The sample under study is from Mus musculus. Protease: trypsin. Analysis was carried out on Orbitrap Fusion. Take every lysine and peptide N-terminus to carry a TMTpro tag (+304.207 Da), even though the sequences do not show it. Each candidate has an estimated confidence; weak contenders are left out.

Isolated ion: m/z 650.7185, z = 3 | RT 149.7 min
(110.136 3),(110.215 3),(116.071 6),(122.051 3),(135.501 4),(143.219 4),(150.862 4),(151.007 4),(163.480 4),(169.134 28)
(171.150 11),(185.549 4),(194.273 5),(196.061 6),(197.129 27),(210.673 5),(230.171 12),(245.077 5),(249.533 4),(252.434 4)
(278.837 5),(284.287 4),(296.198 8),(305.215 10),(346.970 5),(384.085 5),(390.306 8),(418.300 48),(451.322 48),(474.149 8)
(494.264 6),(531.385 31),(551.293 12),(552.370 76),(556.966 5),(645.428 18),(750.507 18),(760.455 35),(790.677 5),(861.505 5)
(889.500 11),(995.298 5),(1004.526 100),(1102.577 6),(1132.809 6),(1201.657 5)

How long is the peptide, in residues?
12 residues in total.

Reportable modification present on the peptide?
No modifications to list.

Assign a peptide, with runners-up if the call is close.
LLNDEDPVVVTK, 99%

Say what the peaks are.
- 169.134: internal PV-CO
- 197.129: internal PV
- 245.077: internal DE
- 296.198: internal PVV
- 305.215: whole tag
- 390.306: a1
- 418.300: b1
- 451.322: y1
- 474.149: internal NDED
- 531.385: b2
- 552.370: y2
- 645.428: b3
- 750.507: y4
- 760.455: b4
- 861.505: a5
- 889.500: b5
- 1004.526: b6

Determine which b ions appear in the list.
b1, b2, b3, b4, b5 and b6.

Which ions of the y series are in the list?
y1, y2 and y4.

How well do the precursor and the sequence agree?
By calculation the m/z is 650.7183, which means an error of +0.3 ppm.